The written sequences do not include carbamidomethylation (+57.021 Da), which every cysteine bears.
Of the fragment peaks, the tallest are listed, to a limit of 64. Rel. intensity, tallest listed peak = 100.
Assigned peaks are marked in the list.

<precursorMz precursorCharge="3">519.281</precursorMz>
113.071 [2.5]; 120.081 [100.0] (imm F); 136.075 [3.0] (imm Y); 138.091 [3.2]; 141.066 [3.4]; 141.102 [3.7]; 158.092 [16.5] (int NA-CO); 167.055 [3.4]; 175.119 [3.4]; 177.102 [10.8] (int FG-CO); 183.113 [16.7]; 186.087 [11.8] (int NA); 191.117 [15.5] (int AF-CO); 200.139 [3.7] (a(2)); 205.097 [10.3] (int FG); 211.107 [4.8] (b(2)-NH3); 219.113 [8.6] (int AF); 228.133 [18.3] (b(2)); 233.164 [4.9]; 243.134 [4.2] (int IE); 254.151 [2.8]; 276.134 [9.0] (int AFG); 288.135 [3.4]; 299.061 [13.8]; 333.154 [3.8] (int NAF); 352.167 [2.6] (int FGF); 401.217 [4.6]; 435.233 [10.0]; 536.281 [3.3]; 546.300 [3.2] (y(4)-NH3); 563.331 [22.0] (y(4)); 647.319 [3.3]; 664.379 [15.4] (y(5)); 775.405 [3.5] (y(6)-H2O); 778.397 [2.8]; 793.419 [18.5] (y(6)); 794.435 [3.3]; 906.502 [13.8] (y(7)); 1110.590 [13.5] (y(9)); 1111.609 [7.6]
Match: INAFGFIETPYRK
Posterior probability: 99%
Calculated monoisotopic mass: 1554.8195 Da | Matched intensity: 76% | Bond coverage: 6 of 12 | Residues the ladder does not order: I1-N2, A3-F4, G5-F6, P10-K13

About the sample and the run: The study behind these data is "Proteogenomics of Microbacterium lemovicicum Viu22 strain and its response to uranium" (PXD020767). The analysed material came from Microbacterium sp. LEw-1055. Experimental condition: strain: Viu22. Protease: trypsin. The instrument was Q Exactive HF.